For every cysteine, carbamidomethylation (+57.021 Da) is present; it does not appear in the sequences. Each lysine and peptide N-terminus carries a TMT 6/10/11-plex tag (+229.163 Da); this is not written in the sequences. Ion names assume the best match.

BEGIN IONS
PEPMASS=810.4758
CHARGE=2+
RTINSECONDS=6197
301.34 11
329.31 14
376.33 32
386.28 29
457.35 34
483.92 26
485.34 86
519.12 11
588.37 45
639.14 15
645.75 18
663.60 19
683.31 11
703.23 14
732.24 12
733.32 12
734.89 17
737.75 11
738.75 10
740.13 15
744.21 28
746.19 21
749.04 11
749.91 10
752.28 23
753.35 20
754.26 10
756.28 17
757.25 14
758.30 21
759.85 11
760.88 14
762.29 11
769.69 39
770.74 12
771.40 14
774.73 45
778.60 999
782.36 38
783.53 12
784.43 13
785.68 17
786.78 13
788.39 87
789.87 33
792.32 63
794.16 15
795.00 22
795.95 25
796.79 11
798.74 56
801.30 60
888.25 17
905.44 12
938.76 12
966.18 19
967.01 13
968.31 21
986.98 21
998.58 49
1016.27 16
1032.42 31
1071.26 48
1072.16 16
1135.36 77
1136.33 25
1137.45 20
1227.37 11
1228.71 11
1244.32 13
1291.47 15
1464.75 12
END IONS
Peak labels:
| m/z | ion |
|---|---|
| 376.33 | y1 |
| 588.37 | y3 |
| 386.28 | b2 |
| 485.34 | b3 |
| 1032.42 | b8 |
| 752.28 | b6-H2O |
Leading candidate: VGVPSTM[+15.9949]DLVK
Chance of being right: 90%
Mods: oxidation on M7 | Calculated mass: 1618.9370 Da | Error: +0.0 ppm | Matched intensity: 9% | Bond coverage: 4 of 10 | Order taken from the database: V1-G2, P4-D8, L9-V10

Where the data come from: Species of origin: Homo sapiens. Experimental condition: run type: fraction series; material: hiPSC-derived pancreatic endocrine cells and adult pancreatic islets (mixed in TMT pool); extract: basic pH reversed-phase peptide fraction. Digest: trypsin. These are CID spectra acquired on Orbitrap Fusion. Fragments were measured at unit resolution, so match them within 0.5 m/z.